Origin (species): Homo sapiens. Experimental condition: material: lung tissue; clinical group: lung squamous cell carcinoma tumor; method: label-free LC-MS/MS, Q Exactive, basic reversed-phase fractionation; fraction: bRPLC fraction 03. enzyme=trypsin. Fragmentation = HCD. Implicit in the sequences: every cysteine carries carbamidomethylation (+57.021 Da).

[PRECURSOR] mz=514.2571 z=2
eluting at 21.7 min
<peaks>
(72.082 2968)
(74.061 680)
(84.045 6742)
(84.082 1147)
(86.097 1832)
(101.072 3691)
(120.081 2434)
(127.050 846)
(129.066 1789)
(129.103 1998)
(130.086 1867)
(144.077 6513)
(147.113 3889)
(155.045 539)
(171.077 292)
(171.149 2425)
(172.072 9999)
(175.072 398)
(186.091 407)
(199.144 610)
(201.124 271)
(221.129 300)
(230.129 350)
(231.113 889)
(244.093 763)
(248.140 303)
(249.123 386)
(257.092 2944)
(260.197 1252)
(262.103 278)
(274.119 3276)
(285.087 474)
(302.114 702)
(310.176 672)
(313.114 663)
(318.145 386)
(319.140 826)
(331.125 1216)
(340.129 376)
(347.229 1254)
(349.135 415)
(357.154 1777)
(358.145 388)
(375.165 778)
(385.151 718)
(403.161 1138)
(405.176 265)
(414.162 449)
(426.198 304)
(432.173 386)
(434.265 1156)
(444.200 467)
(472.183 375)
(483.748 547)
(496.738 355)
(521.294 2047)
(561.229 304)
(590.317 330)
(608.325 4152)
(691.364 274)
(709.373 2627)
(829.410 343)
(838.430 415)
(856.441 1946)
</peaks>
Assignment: (+43.01)-QFTSSSSIK
Match probability: 99%
Modified residues: carbamylation on the N-terminus
Molecular formula: C43H70N12O17
Matched intensity: 69%
Bond coverage: 8 of 8
Protein: Keratin, type I cytoskeletal 17 (KRT17, Q04695)
Neutral mass: 1026.500 Da
Identified fragments: {"immonium T": 74.061, "immonium Q-NH3": 84.045, "immonium K-NH3": 84.082, "immonium L/I": 86.097, "immonium Q": 101.072, "immonium F": 120.081, "y1-H2O": 129.103, "y1-NH3": 130.086, "a1": 144.077, "y1": 147.113, "b1": 172.072, "internal-SS": 175.072, "internal-SI": 201.124, "internal-FT-CO": 221.129, "internal-FT-H2O": 231.113, "internal-SSS-H2O": 244.093, "internal-FT": 249.123, "y2": 260.197, "internal-SSS": 262.103, "b2-NH3": 302.114, "b2": 319.140, "y3": 347.229, "internal-SSSS": 349.135, "b3-NH3": 403.161, "y4": 434.265, "y5": 521.294, "y6-H2O": 590.317, "y6": 608.325, "y7-H2O": 691.364, "y7": 709.373, "y8-H2O": 838.430, "y8": 856.441}